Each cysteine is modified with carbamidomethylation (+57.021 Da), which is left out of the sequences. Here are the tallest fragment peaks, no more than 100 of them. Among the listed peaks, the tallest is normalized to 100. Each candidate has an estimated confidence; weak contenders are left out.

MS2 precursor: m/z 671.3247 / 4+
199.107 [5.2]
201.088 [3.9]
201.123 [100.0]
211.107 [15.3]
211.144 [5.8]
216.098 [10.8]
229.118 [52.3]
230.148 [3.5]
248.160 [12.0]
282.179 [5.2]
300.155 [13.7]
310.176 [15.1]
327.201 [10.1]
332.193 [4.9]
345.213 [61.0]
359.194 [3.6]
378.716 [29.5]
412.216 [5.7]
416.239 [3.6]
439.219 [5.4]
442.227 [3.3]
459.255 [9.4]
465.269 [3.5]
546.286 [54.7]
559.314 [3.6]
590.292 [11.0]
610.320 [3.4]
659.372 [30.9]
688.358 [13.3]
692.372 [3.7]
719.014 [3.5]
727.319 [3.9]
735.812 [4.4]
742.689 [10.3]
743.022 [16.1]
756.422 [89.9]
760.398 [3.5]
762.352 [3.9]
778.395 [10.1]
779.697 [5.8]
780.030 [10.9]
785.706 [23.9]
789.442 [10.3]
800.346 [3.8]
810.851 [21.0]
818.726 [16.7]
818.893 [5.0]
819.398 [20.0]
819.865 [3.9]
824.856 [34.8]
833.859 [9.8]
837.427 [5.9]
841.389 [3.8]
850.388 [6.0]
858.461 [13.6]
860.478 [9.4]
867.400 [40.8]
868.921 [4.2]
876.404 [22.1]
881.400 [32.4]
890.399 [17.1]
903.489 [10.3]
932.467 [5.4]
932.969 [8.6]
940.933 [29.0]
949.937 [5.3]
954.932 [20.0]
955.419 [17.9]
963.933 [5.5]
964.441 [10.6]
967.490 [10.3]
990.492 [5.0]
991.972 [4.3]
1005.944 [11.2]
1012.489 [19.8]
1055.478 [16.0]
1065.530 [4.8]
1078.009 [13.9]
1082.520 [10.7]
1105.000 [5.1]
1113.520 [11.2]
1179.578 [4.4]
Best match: EVVEAMCENTERPVIFPISNPTK + a sodium ion in place of a proton (+21.982 Da) (site open), 0.90
Protein match: Malolactic enzyme (IGS65_008360, A0AAX1K1Q5) | Position in protein: 384-406 | Taxon: Streptococcus mutans
Ion assignments: 199.107: internal PT | 201.088: internal EA | 201.123: a2+ | 211.107: b2-H2O+ | 211.144: internal PI | 216.098: internal NT | 229.118: b2+ | 230.148: y2-H2O+ | 248.160: y2+ | 300.155: internal VEA | 310.176: b3-H2O+ | 327.201: y3-H2O+ | 345.213: y3+ | 378.716: y7++ | 412.216: internal PISN | 439.219: b4-H2O+ | 442.227: y4-NH3+ | 459.255: y4+ | 546.286: y5+ | 610.320: internal PISNPT | 659.372: y6+ | 719.014: y18+++ | 735.812: b12++ | 742.689: y19+++ | 743.022: y19+++ isotope | 756.422: y7+ | 785.706: y20+++ | 818.726: y21+++ | 824.856: b14-H2O++ | 833.859: b14++ | 881.400: b15-H2O++ | 890.399: b15++ | 903.489: y8+ | 932.467: y16++ | 932.969: y16++ isotope | 954.932: b16-H2O++ | 955.419: b16-NH3++ | 963.933: b16++ | 964.441: b16++ isotope | 1012.489: y17++ | 1078.009: y18++ | 1113.520: y19++

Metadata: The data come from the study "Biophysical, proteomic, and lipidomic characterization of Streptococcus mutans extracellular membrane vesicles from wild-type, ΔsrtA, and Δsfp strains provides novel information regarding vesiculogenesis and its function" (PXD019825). This sample is of Streptococcus mutans serotype C origin. Bligh and Dyer protein extraction, trypsin/Lys-C digestion, nanoLC on C18 with a 260 min gradient, Q Exactive HF Orbitrap, label-free, data-dependent acquisition. Sample details: material: cytoplasmic membrane; medium: Terleckyj defined medium; genotype: srtA deletion. The digestion used trypsin. The instrument used was Q Exactive HF.